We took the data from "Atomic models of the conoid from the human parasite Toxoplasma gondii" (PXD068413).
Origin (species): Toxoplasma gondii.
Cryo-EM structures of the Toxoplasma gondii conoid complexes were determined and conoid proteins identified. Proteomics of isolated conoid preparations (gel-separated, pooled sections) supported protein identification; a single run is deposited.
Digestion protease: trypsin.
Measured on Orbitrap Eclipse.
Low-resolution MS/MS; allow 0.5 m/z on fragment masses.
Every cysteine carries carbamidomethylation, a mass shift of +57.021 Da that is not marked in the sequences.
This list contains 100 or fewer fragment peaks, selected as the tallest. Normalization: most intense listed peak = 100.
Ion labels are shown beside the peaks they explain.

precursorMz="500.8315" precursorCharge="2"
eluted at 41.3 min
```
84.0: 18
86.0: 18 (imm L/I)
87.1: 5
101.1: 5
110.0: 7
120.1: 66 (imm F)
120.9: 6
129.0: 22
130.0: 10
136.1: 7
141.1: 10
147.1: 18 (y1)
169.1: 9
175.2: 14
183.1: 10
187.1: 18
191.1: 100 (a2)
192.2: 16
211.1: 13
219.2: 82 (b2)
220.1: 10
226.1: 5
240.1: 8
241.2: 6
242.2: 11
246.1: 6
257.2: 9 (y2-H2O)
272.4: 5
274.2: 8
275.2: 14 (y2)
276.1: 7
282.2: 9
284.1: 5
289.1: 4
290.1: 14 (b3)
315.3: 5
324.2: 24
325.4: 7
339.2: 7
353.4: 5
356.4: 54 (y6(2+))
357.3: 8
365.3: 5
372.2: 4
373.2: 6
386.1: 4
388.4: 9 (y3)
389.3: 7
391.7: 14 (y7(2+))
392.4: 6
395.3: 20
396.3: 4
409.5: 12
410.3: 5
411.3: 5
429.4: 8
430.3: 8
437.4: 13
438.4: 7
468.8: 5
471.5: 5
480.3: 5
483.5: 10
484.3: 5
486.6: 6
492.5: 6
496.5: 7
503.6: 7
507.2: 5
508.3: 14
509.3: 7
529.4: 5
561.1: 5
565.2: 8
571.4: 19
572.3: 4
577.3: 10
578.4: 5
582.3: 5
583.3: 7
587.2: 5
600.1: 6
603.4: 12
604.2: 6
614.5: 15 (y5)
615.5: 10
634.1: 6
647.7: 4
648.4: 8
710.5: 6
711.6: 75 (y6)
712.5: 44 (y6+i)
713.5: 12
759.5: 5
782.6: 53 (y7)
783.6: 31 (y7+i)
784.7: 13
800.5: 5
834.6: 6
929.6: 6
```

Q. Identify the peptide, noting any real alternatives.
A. AFAPLLIKK
Match confidence: 0.99
Other candidates: -

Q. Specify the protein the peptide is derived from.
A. CRAL/TRIO domain-containing protein (TGME49_297180, S8FEB8), residues 475 to 483.

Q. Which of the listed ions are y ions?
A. y1, y2, y3, y5, y6 and y7.

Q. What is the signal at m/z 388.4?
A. The ion observed at m/z 388.4 is y3. It represents the last 3 residues (IKK), charge 1+.